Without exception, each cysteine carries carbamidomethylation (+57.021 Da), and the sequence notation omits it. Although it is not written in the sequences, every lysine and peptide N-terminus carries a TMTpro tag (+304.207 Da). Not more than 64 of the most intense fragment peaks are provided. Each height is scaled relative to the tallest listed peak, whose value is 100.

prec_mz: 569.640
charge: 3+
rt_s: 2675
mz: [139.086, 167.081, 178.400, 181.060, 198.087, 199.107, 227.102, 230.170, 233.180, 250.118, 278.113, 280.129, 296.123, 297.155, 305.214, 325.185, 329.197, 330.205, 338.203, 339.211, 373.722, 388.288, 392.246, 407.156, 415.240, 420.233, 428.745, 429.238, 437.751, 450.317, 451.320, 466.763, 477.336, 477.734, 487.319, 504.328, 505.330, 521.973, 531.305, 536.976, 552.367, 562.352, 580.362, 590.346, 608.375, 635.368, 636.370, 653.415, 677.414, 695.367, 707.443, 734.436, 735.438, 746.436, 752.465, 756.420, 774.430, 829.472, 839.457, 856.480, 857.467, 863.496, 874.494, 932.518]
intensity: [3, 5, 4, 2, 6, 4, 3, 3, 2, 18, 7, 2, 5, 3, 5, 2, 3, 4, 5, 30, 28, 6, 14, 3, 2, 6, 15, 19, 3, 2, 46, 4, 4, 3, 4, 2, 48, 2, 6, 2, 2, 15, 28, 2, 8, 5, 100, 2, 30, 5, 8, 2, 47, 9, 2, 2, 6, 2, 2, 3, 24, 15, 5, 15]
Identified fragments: PE-CO internal = 199.107, PE internal = 227.102, intact tag = 305.214, y3-H2O 2+ = 330.205, y3 2+ = 339.211, y4-H3PO4 2+ = 373.722, b1 = 392.246, y5-H3PO4 2+ = 437.751, y1 = 451.320, a2 = 477.336, y5-H2O 2+ = 477.734, b2-H2O = 487.319, b2 = 505.330, parent-H3PO4 3+ = 536.976, y2-H2O = 562.352, y2 = 580.362, a3 = 608.375, b3 = 636.370, y3 = 677.414, a4 = 707.443, b4 = 735.438, y4-H3PO4 = 746.436, b5 = 863.496, y5-H3PO4 = 874.494, b6-H3PO4 = 932.518
Candidate peptides:
1) SIMVQS[Phospho]PEK - 99%
Calculated monoisotopic mass: 1705.8971 Da
Bond coverage: 8 of 8
Neutral mass: 1705.898 Da
Order not fixed by the main ion series: none

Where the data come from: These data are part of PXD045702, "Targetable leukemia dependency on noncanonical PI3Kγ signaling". This one is from Homo sapiens. Conditions of this sample: extract: phosphopeptide enrichment (Fe-NTA). The protease here was trypsin. Instrument: Orbitrap Fusion Lumos (fragmentation by HCD).